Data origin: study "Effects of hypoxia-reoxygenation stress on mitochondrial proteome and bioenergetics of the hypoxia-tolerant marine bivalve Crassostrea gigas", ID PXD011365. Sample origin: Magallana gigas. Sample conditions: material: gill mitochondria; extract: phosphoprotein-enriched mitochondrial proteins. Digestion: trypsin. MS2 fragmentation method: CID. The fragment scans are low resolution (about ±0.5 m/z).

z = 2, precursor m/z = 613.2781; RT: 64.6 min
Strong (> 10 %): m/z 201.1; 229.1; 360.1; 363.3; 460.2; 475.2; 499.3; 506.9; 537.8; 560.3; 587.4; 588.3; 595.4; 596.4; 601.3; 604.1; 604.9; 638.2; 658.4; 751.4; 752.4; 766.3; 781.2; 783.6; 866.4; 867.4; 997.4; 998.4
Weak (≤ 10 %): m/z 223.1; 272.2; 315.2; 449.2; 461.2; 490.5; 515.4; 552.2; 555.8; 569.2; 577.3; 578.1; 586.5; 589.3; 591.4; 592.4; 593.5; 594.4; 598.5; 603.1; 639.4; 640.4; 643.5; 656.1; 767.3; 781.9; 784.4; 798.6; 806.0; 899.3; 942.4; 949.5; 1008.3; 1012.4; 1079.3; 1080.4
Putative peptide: DLMDYQNQAK
Probability correct: 0.99
Molecular formula: C51H80N14O19S
Calculated monoisotopic mass: 1224.5445 Da
Precursor error: -2.3 ppm
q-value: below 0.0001
Measured neutral mass: 1224.542 Da
Stretches of unproven order: N7-Q8
Annotated peaks: 201.1 a_2 or y_2-17; 229.1 b_2; 360.1 b_3; 460.2 y_4; 461.2 y_4 M+1; 475.2 b_4; 499.3 y_8(2+); 555.8 y_9(2+); 588.3 y_5; 589.3 y_5 M+1; 604.1 prec-18(2+); 638.2 b_5; 639.4 b_5 M+1; 751.4 y_6; 752.4 y_6 M+1; 766.3 b_6; 767.3 b_6 M+1; 866.4 y_7; 867.4 y_7 M+1; 997.4 y_8; 998.4 y_8 M+1; 1008.3 b_8; 1079.3 b_9; 1080.4 b_9 M+1